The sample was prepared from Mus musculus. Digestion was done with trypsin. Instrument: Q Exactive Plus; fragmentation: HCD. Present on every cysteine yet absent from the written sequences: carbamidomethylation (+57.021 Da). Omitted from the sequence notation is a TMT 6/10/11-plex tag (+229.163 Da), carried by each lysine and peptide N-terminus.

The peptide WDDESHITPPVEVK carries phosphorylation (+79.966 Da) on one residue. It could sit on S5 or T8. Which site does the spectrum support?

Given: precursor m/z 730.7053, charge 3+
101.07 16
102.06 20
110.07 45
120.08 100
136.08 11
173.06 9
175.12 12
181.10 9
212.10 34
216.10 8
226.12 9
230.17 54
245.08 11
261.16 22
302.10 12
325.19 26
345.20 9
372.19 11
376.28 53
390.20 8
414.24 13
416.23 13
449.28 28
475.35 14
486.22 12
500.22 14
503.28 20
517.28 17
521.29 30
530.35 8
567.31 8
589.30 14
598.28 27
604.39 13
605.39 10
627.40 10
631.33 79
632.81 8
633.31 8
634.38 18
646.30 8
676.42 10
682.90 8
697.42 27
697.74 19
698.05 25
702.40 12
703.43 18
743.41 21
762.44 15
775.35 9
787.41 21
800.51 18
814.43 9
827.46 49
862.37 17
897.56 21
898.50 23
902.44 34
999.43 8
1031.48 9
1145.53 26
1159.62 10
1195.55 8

Modified at T8: WDDESHIT(ph)PPVEVK. The observation of b6^2 at 500.22, b5 at 862.37 and b6 at 999.43 is consistent with T8 and inconsistent with S5.

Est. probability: 0.99
Peak assignments:
ion	m/z
immonium E	102.06
immonium H	110.07
tag ion	230.17
y1	376.28
y6^2	449.28
y2	475.35
b6^2	500.22
a2	503.28
b8-98^2	598.28
y3	604.39
b3	646.30
parent-98^3	698.05
b4	775.35
y5	800.51
b5	862.37
y6	897.56
b6	999.43
b8-98	1195.55